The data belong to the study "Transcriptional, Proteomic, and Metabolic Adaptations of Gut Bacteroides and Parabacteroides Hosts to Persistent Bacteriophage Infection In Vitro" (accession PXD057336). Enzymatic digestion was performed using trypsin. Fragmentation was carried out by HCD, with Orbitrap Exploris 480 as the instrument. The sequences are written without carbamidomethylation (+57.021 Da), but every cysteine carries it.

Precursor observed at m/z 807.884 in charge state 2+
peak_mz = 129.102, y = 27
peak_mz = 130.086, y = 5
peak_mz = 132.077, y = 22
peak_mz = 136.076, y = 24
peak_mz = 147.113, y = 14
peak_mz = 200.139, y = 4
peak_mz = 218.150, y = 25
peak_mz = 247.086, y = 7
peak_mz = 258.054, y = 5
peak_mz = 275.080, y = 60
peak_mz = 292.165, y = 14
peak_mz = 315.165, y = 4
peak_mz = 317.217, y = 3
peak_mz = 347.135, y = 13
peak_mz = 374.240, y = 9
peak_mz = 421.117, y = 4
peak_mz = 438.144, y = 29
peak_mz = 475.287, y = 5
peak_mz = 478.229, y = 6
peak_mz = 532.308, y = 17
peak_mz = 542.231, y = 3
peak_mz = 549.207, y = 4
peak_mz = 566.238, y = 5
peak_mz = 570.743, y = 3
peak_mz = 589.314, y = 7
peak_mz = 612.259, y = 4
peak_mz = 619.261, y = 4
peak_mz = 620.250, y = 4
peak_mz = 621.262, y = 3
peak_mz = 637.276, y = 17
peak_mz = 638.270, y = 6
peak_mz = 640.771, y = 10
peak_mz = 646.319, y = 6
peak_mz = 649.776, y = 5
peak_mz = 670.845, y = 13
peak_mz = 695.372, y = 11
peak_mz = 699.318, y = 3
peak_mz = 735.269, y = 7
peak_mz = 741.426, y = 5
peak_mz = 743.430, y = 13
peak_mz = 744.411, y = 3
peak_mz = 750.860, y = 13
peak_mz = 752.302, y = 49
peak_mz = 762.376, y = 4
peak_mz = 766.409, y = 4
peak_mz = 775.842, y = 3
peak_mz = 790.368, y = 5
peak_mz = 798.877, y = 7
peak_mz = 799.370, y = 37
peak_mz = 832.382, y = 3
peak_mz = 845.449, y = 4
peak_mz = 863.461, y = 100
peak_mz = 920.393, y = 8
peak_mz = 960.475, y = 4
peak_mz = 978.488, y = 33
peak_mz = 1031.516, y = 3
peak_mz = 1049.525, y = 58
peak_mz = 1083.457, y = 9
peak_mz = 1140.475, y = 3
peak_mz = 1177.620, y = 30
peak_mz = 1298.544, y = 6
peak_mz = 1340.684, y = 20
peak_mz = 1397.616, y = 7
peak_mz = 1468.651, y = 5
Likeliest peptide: NCYKADPAYGTGVAK
Certainty: 0.99
PTMs: only the fixed ones | Monoisotopic mass: 1613.7508 Da | Explained intensity: 90% | Neutral mass: 1613.753 Da
Ion assignments: 147.113: y1, 218.150: y2, 317.217: y3, 374.240: y4, 475.287: y5, 532.308: y6, 695.372: y7, 766.409: y8, 863.461: y9, 978.488: y10, 1049.525: y11, 1177.620: y12, 589.314: y12 2+, 1340.684: y13, 670.845: y13 2+, 750.860: y14 2+, 275.080: b2, 438.144: b3, 566.238: b4, 637.276: b5, 752.302: b6, 920.393: b8, 1083.457: b9, 542.231: b9 2+, 1140.475: b10, 570.743: b10 2+, 621.262: b11 2+, 1298.544: b12, 649.776: b12 2+, 1397.616: b13, 1468.651: b14, 129.102: y1-H2O, 130.086: y1-NH3, 200.139: y2-H2O, 845.449: y9-H2O, 960.475: y10-H2O, 1031.516: y11-H2O, 258.054: b2-NH3, 421.117: b3-NH3, 549.207: b4-NH3, 619.261: b5-H2O, 620.250: b5-NH3, 735.269: b6-NH3, 612.259: b11-H2O 2+, 640.771: b12-H2O 2+, 247.086: a2, 798.877: prec-H2O 2+, 799.370: prec-NH3 2+, 292.165: int(YK), 315.165: int(KAD), 478.229: int(YKAD), 136.076: immonium Y